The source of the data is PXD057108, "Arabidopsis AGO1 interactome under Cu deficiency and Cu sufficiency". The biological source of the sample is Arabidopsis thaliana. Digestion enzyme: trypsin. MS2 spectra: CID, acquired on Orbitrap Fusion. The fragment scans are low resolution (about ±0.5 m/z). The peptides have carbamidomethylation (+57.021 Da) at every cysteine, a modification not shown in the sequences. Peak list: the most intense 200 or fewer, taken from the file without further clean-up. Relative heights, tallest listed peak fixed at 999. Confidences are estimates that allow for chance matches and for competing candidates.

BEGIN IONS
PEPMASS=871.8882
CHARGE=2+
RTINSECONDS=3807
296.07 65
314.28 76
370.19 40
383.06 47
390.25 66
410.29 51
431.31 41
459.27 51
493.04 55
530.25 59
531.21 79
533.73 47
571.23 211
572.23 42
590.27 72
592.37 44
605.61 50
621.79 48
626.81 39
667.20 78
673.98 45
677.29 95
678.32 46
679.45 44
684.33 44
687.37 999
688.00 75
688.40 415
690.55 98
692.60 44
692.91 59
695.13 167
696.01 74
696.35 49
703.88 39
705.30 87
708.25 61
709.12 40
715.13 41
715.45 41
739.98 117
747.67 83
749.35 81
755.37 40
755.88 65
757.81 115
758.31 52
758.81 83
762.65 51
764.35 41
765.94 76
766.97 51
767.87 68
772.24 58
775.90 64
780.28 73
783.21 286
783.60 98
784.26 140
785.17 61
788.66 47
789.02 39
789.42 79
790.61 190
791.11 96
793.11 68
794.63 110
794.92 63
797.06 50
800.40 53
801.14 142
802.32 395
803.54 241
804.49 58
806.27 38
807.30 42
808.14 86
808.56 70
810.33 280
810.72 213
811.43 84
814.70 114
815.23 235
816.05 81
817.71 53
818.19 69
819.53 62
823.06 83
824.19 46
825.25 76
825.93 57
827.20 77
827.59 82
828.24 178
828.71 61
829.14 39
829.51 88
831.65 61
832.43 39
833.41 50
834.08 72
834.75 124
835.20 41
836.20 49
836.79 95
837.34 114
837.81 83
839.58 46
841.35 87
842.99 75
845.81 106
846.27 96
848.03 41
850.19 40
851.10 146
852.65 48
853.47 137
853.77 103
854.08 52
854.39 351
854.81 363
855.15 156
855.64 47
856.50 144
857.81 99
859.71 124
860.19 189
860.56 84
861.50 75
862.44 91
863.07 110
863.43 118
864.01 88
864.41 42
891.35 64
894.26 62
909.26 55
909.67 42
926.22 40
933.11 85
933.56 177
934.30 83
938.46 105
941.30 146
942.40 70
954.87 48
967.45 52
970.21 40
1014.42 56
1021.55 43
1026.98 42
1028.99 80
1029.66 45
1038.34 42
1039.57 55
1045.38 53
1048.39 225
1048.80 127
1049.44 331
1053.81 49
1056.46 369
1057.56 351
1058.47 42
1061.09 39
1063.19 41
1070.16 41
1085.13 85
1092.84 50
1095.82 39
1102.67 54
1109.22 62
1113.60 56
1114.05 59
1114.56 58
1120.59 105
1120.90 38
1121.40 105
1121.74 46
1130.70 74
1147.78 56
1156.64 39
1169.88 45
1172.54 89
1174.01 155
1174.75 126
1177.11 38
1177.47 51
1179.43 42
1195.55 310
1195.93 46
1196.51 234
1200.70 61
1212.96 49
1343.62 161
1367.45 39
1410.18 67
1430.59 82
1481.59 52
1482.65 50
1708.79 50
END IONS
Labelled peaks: y3 +QSR (390.25), y5 +SL (590.27), y6 +P (687.37), y7 +D (802.32), y8 +M (933.56), y9 +D (1048.39), y10 +F (1195.55), b3 +SPE (314.28), b6 +SFF (695.13), b7 +D (810.33), b8 +M (941.30), b9 +D (1056.46), b13 (1481.59), b3-H2O (296.07), b4-H2O (383.06), b5-H2O (530.25), b6-H2O (677.29), b9-H2O (1038.34), precursor-H2O++ (863.07), b6-H2O M+1 (678.32), b6 M+1 (696.01), b8 M+1 (942.40), b13 M+1 (1482.65)
Match: SPESFFDMDPSLQSR
Estimated probability: 99%
Elemental formula: C75H111N19O27S
Precursor error: +0.1 ppm
Intensity explained: 21%
Protein: Decapping 5-like protein (DCP5-L, Q9FH77)
Location: 360-374
Observed mass: 1741.762 Da
Order not fixed by the main ion series: S1-E3, S4-F5, S11-L12, S14-R15